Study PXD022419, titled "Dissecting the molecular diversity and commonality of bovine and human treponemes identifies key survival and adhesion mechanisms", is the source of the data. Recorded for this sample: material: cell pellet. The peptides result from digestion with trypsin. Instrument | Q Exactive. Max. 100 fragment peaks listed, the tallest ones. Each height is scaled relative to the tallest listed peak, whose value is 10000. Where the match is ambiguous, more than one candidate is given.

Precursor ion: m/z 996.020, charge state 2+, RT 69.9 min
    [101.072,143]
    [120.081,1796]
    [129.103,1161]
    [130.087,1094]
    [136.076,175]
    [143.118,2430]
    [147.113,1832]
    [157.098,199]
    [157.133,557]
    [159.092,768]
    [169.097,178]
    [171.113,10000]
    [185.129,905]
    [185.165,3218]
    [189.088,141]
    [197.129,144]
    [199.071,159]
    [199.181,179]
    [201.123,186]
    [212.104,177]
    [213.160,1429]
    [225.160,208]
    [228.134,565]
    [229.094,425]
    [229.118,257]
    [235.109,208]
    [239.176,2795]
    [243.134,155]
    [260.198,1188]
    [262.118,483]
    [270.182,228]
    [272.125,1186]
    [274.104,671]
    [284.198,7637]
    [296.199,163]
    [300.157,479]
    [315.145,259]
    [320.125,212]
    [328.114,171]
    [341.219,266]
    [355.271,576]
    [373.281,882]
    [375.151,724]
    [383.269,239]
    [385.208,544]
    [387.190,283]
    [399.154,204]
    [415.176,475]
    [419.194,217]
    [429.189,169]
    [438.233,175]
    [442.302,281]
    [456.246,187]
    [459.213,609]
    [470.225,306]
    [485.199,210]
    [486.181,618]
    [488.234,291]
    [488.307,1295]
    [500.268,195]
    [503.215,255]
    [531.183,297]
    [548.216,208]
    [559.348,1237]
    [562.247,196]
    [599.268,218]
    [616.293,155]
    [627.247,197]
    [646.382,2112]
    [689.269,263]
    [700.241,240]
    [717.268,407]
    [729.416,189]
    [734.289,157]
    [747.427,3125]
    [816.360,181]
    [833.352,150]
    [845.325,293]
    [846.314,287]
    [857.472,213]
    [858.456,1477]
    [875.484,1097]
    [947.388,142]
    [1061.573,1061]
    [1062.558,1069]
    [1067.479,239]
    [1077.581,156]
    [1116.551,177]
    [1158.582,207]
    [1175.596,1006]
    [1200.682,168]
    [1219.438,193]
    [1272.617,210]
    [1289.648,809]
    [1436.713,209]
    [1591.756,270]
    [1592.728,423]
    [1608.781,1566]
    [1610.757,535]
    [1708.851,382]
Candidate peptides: {"VALVGDFNNWQTSADLLK": "99%"}
Calculated mass: 1990.0160 Da
Explained intensity: 80%
Bonds covered: 15 of 17
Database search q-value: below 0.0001
Protein match: Glycoside hydrolase (FUT82_05255, A0A0B7GQ98)
Location: 31-48
Residues whose order the peaks leave open: V1-A2, G5-D6
Matched peaks: Q immonium 101.072; F immonium 120.081; y1-H2O+ 129.103; y1-NH3+ 130.087; a2+ 143.118; y1+ 147.113; int(VG) 157.098; int(AL-CO) 157.133; W immonium 159.092; b2+ 171.113; int(AL) 185.129; int(LV-CO) 185.165; int(TS) 189.088; int(DL-CO) 201.123; int(LV) 213.160; int(NN) 229.094; int(DL) 229.118; y2+ 260.198; int(FN) 262.118; int(LVG) 270.182; int(VGD) 272.125; int(SAD) 274.104; b3+ 284.198; int(ADL) 300.157; int(WQ) 315.145; int(GDF) 320.125; int(ALVG) 341.219; y3-H2O+ 355.271; y3+ 373.281; int(TSAD) 375.151; b4+ 383.269; int(LVGD) 385.208; int(SADL) 387.190; int(NNW) 415.176; int(VGDF) 419.194; int(NWQ) 429.189; y4+ 488.307; y5+ 559.348; y6+ 646.382; y7-H2O+ 729.416; y7+ 747.427; y8-H2O+ 857.472; y8-NH3+ 858.456; y8+ 875.484; y9+ 1061.573; b10+ 1116.551; y10-NH3+ 1158.582; y10+ 1175.596; y11-NH3+ 1272.617; y11+ 1289.648; y12+ 1436.713; y14-NH3+ 1591.756; y14+ 1608.781